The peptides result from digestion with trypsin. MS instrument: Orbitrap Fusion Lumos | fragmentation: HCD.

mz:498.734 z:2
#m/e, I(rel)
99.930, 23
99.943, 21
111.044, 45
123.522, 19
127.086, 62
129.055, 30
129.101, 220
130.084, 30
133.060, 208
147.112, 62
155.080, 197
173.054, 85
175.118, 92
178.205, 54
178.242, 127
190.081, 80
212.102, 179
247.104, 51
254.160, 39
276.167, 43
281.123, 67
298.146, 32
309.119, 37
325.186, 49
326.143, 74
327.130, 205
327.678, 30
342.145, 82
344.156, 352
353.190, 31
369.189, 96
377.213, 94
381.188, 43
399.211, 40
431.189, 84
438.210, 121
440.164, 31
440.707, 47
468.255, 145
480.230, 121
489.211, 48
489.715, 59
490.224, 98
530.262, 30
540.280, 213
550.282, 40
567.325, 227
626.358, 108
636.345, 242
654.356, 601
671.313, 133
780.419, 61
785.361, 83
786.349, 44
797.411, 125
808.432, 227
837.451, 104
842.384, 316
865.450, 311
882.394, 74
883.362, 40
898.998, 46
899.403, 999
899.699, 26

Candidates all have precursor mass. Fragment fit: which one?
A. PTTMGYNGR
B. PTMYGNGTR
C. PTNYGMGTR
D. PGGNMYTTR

Answer: D, PGGNMYTTR. b and y ion matches: 3 for A, 3 for B, 3 for C and 11 for D.

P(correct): 99%
Matched peaks:
899.40 y8
842.38 y7
540.28 y4
155.08 b2
212.10 b3
671.31 y5
490.22 parent-NH3²⁺
377.21 y3
175.12 y1
785.36 y6
882.39 y8-NH3
326.14 b4
127.09 a2
276.17 y2
309.12 b4-NH3
440.16 b5-NH3